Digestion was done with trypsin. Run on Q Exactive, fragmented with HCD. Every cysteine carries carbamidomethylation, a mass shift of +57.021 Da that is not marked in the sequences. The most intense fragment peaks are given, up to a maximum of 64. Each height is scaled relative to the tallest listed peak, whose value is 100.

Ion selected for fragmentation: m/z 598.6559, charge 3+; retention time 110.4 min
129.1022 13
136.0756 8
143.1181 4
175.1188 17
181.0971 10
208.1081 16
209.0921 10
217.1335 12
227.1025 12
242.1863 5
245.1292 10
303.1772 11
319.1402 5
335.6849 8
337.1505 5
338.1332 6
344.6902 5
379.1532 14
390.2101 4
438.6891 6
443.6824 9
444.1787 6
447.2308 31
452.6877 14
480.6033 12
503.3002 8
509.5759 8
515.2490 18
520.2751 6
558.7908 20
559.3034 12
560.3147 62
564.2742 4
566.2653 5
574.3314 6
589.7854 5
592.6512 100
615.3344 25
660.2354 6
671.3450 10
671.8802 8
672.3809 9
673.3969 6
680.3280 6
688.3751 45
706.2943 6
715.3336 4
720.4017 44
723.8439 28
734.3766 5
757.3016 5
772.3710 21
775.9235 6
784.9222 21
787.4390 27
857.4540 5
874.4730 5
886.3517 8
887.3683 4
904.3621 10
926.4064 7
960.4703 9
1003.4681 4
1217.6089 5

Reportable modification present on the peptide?
No.

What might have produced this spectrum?
QPEPLLRPESSLGGSAR
Estimated confidence: 0.99
Other candidates: none

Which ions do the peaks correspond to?
175.1188,y1
208.1081,b2-H2O
209.0921,b2-NH3
227.1025,internal-PE
337.1505,b3-H2O
338.1332,b3-NH3
390.2101,y4
447.2308,y5
480.6033,y14+++
558.7908,y11++
560.3147,y6
592.6512,parent-H2O+++
615.3344,y12++
671.8802,y13++
672.3809,y13++ isotope
720.4017,y14++
734.3766,y8
775.9235,y15-H2O++
784.9222,y15++
960.4703,y10
1217.6089,b11-NH3